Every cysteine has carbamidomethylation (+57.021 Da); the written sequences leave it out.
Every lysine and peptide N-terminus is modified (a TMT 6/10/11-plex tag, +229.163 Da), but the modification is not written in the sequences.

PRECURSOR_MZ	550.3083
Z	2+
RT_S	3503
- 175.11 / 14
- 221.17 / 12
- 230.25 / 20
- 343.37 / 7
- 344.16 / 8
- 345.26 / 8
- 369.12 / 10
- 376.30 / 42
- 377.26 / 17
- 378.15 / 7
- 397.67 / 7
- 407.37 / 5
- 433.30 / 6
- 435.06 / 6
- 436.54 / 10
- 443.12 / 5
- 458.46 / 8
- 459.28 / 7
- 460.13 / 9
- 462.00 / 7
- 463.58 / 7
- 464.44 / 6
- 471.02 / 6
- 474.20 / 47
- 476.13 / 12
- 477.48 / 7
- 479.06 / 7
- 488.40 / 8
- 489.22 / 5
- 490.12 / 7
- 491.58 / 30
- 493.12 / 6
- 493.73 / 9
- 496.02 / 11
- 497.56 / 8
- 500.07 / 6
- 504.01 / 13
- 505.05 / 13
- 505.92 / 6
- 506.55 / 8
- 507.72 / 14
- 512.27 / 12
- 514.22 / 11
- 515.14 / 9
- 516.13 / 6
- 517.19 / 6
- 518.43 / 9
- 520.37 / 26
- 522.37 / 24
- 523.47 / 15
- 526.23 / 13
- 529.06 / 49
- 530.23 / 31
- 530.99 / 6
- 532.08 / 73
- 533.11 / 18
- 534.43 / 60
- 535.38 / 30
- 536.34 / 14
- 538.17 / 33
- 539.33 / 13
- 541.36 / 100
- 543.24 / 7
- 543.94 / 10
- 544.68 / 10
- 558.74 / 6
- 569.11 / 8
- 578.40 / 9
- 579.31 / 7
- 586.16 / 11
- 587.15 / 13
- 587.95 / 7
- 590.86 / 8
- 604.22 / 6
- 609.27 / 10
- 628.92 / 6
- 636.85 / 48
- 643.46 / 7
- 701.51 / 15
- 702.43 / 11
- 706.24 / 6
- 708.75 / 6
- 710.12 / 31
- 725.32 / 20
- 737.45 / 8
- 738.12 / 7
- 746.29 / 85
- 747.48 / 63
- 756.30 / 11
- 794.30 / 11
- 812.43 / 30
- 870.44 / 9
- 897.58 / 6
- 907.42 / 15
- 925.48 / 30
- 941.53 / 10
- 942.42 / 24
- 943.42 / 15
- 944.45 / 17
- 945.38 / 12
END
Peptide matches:
#1 NFSFSLR, probability 98%
Calculated mass: 1098.6025 Da
Explained intensity: 20%
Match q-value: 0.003
Neutral mass: 1098.602 Da
Order taken from the database: none
Fragment ions:
m/z 175.11: y1
m/z 344.16: b1
m/z 474.20: b2-NH3
m/z 522.37: y4
m/z 541.36: prec-H2O++
m/z 578.40: b3
m/z 609.27: y5
m/z 725.32: b4
m/z 756.30: y6
m/z 812.43: b5
m/z 907.42: b6-H2O
m/z 925.48: b6

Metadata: Derived from Mus musculus. Proteins were subjected to digestion with trypsin. MS2 spectra: CID, acquired on Orbitrap Eclipse. Fragment masses are of low resolution, good to about 0.5 m/z.